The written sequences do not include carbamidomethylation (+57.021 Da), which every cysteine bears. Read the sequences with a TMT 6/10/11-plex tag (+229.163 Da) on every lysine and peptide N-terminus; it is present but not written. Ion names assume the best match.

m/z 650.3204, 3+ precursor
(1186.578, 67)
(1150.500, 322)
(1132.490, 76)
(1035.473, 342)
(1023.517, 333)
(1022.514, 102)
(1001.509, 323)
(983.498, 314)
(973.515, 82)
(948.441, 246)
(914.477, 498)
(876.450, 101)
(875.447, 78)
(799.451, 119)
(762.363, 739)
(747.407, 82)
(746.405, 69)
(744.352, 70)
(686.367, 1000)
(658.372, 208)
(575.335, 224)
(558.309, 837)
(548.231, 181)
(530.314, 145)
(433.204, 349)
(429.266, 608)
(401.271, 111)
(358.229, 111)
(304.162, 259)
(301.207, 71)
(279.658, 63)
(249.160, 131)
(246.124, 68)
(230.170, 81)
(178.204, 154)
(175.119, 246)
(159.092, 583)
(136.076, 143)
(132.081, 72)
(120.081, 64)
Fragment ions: y1 at 175.119, y2 at 304.162, y3 at 433.204, y4 at 548.231, y6 at 762.363, y7 at 948.441, y8 at 1035.473, y9 at 1150.500, b1 at 301.207, b2 at 358.229, b3 at 429.266, b4 at 558.309, b5 at 686.367, b6 at 799.451, b7 at 914.477, b8 at 1001.509, y6-H2O at 744.352, y9-H2O at 1132.490, b8-H2O at 983.498, a3 at 401.271, a4 at 530.314, a5 at 658.372, a8 at 973.515, W immonium at 159.092, whole tag at 230.170
Call: AGAEQLDSWLTDEER - 99%
Chemical formula: C80[13C]4H130N21[15N]O31
Error: +0.9 ppm
Protein's organism: Mus musculus
Order not shown by the fragments: L10-T11

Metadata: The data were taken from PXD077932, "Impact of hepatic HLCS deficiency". The sample was prepared from Mus musculus. Sample conditions: run type: fraction series; material: liver; genotype: Hlcs floxed; time: 24 h fasted; tmt mix: eGFP-injected control and iCre-injected Hlcs liver knockout; fraction: 21. Protein cleavage by trypsin. The mass spectrometer used was Orbitrap Fusion Lumos, with HCD as the fragmentation method.